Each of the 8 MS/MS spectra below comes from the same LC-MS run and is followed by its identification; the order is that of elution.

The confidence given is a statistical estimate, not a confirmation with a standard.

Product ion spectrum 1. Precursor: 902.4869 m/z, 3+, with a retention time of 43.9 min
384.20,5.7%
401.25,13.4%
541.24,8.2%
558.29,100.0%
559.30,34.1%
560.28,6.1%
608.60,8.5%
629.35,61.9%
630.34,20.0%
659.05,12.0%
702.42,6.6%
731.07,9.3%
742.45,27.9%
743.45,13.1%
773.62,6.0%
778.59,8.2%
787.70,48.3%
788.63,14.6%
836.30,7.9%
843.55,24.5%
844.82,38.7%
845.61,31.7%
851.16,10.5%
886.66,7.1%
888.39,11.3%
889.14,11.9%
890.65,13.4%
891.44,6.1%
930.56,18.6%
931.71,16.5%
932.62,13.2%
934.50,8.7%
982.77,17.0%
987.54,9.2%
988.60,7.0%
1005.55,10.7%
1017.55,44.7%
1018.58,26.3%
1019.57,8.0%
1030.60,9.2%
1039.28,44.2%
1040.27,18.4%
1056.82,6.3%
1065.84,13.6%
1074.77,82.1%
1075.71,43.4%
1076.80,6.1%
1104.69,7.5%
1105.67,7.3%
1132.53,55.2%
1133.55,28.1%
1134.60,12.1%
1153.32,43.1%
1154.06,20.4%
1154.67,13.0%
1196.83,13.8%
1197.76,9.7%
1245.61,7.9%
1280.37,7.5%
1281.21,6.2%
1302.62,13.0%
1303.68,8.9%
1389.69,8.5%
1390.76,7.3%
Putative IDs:
1. GKQSPPGPGKAPLTSGIDSSTLAPSNLK (near certain)
Explained intensity: 75%
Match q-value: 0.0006
Precursor neutral mass: 2704.439 Da
Labelled peaks:
* 558.29 = y5+
* 1074.77 = b23++
* 629.35 = y6+
* 1132.53 = y11+
* 787.70 = b17++
* 1017.55 = y10+
* 1039.28 = b22++
* 1153.32 = y24++
* 844.82 = b18++
* 559.30 = y5+ isotope
* 1133.55 = y11+ isotope
* 742.45 = y7+
* 1018.58 = y10+ isotope
* 843.55 = y8+
* 630.34 = y6+ isotope
* 930.56 = y9+
* 982.77 = b21++
* 1196.83 = y25++
* 401.25 = b4+
* 743.45 = y7+ isotope
* 1302.62 = y13+
* 659.05 = b14++
* 888.39 = b19++
* 1005.55 = b11+
* 851.16 = y17++
* 731.07 = b16++
* 987.54 = b11-H2O+
* 1303.68 = y13+ isotope
* 934.50 = b10+
* 1389.69 = y14+
* 608.60 = b13++
* 778.59 = b17-H2O++
* 541.24 = y5-NH3+
* 1245.61 = y12+
* 1280.37 = b27++
* 1104.69 = y23++
* 1390.76 = y14+ isotope
* 886.66 = y18++
* 702.42 = b15++
* 384.20 = b4-NH3+

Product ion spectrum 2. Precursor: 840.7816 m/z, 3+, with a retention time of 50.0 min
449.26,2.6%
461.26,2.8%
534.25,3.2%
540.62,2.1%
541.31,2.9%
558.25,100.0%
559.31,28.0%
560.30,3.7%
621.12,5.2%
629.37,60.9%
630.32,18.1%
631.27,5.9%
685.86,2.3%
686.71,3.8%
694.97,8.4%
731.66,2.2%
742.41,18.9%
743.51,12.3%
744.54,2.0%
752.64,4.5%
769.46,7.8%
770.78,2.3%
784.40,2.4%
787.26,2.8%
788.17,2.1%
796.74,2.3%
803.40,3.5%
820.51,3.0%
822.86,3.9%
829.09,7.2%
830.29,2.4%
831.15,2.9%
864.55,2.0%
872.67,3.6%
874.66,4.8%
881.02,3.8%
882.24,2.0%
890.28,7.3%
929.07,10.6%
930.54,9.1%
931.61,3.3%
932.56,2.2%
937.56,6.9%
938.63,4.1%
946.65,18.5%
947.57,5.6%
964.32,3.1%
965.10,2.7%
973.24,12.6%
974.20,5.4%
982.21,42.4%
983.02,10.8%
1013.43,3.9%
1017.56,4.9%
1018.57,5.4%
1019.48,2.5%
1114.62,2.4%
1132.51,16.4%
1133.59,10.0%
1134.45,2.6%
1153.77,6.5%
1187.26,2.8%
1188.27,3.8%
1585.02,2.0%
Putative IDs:
1. QSPPGPGKAPLTSGIDSSTLAPSNLK (very likely)
Explained intensity: 67%
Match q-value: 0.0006
Precursor neutral mass: 2519.323 Da
Labelled peaks:
* 558.25 = y5+
* 629.37 = y6+
* 982.21 = b21++
* 559.31 = y5+ isotope
* 742.41 = y7+
* 946.65 = b20++
* 630.32 = y6+ isotope
* 1132.51 = y11+
* 973.24 = b21-H2O++
* 1133.59 = y11+ isotope
* 930.54 = y9+
* 694.97 = b15++
* 621.12 = b7+
* 1017.56 = y10+
* 803.40 = b9-NH3+
* 931.61 = y9+ isotope
* 820.51 = b9+
* 541.31 = y5-NH3+
* 461.26 = y4+
* 449.26 = b5-H2O+

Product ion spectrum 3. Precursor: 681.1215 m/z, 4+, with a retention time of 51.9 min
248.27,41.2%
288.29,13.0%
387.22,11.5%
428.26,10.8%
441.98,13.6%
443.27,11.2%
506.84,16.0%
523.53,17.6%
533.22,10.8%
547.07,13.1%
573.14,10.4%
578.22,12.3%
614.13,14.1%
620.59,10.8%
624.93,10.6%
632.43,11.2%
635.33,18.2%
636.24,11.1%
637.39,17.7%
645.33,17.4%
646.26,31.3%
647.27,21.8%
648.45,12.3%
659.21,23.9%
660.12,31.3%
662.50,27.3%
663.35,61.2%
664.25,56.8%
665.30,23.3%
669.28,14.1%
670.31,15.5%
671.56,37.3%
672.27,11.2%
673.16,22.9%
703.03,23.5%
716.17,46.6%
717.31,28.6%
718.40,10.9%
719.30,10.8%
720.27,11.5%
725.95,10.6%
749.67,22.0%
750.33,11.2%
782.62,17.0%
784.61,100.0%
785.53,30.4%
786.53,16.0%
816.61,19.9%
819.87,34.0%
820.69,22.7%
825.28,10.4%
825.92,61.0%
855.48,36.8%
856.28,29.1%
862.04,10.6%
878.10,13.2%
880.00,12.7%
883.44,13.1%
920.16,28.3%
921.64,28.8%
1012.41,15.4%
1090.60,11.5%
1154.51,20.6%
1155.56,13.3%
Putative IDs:
1. TLRDSPNVEAAHLARPIYGLAVETK (near certain)
Explained intensity: 42%
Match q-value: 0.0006
Precursor neutral mass: 2720.457 Da
Labelled peaks:
* 784.61 = y14++ or y22+++
* 716.17 = y13++
* 248.27 = y2+
* 855.48 = y16++
* 819.87 = y15++
* 646.26 = b12++
* 921.64 = b17++
* 920.16 = y17++
* 659.21 = y12++
* 703.03 = b13++
* 1154.51 = b11+
* 816.61 = b15++
* 637.39 = b12-H2O++
* 523.53 = y14+++
* 506.84 = b9++
* 670.31 = b6+
* 1012.41 = b9+
* 1155.56 = b11+ isotope
* 547.07 = y5+ or y15+++
* 883.44 = b8+
* 1090.60 = y10+
* 725.95 = b20+++
* 573.14 = b5+

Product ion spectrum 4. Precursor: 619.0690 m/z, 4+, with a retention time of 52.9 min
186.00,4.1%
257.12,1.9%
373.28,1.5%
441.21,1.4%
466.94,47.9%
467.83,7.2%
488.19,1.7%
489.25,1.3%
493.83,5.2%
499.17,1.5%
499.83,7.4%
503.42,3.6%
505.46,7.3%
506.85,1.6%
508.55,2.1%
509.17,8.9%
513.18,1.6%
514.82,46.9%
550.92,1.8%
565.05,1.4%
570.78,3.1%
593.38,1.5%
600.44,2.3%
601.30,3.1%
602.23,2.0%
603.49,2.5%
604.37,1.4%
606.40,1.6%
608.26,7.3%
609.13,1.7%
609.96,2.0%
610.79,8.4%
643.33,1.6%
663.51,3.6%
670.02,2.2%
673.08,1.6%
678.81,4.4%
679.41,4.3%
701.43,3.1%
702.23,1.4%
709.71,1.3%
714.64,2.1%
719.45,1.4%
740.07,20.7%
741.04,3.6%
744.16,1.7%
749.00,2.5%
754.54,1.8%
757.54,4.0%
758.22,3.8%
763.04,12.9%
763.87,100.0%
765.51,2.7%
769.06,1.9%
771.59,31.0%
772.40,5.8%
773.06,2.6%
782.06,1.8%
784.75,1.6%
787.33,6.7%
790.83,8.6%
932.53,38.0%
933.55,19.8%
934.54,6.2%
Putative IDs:
1. NAADDSADKVNKNPTPAYLDLLK (near certain)
Explained intensity: 64%
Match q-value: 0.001
Precursor neutral mass: 2472.247 Da
Labelled peaks:
* 763.87 = y21+++
* 466.94 = y8++
* 514.82 = b15+++
* 932.53 = y8+
* 771.59 = b15++
* 740.07 = y20+++
* 933.55 = y8+ isotope
* 610.79 = y16+++
* 186.00 = b2+
* 601.30 = y5+

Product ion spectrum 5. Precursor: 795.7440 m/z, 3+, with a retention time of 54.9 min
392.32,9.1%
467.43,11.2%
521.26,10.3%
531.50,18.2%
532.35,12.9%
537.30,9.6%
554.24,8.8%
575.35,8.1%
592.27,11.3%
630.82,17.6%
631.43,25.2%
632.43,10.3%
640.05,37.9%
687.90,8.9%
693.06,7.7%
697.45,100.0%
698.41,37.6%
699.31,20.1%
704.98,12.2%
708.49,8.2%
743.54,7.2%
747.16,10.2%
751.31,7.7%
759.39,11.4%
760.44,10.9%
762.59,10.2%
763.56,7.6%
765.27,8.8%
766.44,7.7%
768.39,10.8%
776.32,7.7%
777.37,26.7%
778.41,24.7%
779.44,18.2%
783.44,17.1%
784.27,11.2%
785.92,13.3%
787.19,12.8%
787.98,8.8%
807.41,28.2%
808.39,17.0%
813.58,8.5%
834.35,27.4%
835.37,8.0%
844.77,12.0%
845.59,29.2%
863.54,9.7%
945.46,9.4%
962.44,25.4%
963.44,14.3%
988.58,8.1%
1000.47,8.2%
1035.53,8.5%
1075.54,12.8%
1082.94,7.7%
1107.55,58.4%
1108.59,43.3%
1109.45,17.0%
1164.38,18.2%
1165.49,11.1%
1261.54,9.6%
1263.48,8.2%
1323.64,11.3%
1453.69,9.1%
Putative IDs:
1. IRGAALDVHESEPFSFSQGPLK (very likely)
Explained intensity: 34%
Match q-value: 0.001
Precursor neutral mass: 2384.210 Da
Labelled peaks:
* 697.45 = b7+
* 1107.55 = y10+
* 1108.59 = y10+ isotope
* 640.05 = b12++
* 698.41 = b7+ isotope
* 844.77 = y15++
* 759.39 = y7-NH3+
* 1323.64 = y12+
* 467.43 = b9++
* 863.54 = y8+
* 575.35 = b11++
* 776.32 = y7+

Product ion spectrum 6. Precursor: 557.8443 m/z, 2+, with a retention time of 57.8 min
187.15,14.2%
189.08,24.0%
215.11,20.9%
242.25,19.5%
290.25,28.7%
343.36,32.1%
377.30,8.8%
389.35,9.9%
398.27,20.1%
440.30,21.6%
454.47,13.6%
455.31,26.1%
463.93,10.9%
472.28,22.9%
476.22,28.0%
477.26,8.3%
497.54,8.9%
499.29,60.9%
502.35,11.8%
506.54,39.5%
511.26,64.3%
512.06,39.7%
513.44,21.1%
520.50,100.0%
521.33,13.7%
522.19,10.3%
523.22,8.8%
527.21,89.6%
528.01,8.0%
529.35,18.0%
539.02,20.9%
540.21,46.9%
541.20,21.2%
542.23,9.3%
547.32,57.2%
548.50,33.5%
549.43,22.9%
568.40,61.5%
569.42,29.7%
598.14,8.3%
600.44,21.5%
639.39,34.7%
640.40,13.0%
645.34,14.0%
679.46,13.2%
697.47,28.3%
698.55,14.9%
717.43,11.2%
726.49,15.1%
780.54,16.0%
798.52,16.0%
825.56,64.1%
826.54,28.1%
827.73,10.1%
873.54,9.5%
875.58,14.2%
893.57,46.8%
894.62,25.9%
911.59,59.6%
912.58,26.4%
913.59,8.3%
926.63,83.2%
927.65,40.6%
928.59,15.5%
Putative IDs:
1. LQGVIKSLEK (very likely)
Explained intensity: 14%
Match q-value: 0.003
Precursor neutral mass: 1113.674 Da
Labelled peaks:
* 511.26 = b5+
* 639.39 = b6+
* 476.22 = y4+
* 398.27 = b4+
* 242.25 = b2+
* 798.52 = y7-H2O+
* 726.49 = b7+
* 640.40 = b6+ isotope
* 717.43 = y6+
* 389.35 = y3+
* 873.54 = y8+
* 477.26 = y4+ isotope

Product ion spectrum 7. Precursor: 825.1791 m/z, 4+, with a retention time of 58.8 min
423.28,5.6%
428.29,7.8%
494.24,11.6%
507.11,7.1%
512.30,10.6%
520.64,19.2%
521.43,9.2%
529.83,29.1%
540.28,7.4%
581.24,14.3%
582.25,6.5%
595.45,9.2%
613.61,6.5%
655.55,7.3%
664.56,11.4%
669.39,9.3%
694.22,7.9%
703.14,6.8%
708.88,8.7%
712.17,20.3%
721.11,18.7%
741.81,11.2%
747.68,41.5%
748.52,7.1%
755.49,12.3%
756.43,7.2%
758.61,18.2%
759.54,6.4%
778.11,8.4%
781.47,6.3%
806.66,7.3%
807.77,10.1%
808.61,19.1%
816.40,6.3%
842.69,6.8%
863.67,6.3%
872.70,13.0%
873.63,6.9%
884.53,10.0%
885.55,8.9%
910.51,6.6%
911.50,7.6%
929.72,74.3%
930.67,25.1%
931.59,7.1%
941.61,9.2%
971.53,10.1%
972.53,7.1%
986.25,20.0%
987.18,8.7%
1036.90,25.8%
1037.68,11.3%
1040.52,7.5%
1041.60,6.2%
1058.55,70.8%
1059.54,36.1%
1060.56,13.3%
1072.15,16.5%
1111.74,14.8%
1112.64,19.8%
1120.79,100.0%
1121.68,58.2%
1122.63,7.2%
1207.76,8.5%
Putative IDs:
1. SKLQQGLESSPATINEVVQVHAAESISSPYK (near certain)
Explained intensity: 63%
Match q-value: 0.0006
Precursor neutral mass: 3296.687 Da
Labelled peaks:
* 1120.79 = y21++
* 929.72 = y17++
* 1058.55 = b10+
* 747.68 = y21+++
* 1059.54 = b10+ isotope
* 529.83 = b10++
* 1036.90 = y19++
* 986.25 = y18++
* 721.11 = b14++
* 758.61 = y14++
* 1072.15 = y20++
* 1111.74 = y21-H2O++
* 581.24 = y5+
* 872.70 = y16++
* 755.49 = b7+
* 494.24 = y4+
* 664.56 = b13++
* 971.53 = b9+
* 884.53 = b8+
* 941.61 = b18++
* 595.45 = y11++
* 708.88 = y13++
* 1207.76 = y23++
* 778.11 = b15++
* 694.22 = y6+
* 1040.52 = b10-H2O+
* 756.43 = b7+ isotope
* 972.53 = b9+ isotope
* 910.51 = y8+
* 582.25 = y5+ isotope
* 781.47 = y7+

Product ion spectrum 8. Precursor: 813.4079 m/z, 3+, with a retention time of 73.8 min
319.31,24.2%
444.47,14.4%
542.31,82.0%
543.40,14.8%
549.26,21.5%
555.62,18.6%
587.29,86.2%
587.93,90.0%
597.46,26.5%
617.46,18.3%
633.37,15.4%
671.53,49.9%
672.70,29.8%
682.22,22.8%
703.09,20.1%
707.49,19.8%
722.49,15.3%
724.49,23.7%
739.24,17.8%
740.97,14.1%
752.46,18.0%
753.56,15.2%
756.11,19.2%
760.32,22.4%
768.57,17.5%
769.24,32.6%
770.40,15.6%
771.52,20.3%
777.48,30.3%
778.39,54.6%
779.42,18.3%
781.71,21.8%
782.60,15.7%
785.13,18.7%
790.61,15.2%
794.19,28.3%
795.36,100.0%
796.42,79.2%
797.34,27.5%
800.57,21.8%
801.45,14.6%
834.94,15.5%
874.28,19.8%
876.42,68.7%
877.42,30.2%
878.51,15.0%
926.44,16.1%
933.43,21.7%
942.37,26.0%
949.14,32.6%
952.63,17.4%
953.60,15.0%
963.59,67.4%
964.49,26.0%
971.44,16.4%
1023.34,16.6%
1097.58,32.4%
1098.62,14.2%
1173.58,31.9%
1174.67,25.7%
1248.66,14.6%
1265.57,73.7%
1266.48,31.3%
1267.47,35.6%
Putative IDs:
1. TDLLVNDNPDPAPLSPELQDFK (very likely)
Explained intensity: 39%
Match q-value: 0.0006
Precursor neutral mass: 2437.202 Da
Labelled peaks:
* 587.29 = y10++
* 542.31 = b5+
* 1265.57 = b12+
* 876.42 = y7+
* 963.59 = y8+
* 671.53 = y12++
* 949.14 = y17++
* 1097.58 = b10+
* 1173.58 = y10+
* 1266.48 = b12+ isotope
* 777.48 = y14++
* 877.42 = y7+ isotope
* 1174.67 = y10+ isotope
* 771.52 = b7+
* 779.42 = y6+
* 768.57 = y14-H2O++
* 633.37 = b12++ or y5-NH3+
* 543.40 = b5+ isotope
* 1098.62 = b10+ isotope

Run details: Source organism: Homo sapiens. Sample conditions: strain: MCF7; material: cells; treatment: pull-down with anti-ZNF217 antibody (RIME). Peptides were generated by digestion with trypsin. For these measurements the instrument was LTQ Orbitrap and fragmentation was done by CID. Fragment tolerance: 0.5 m/z.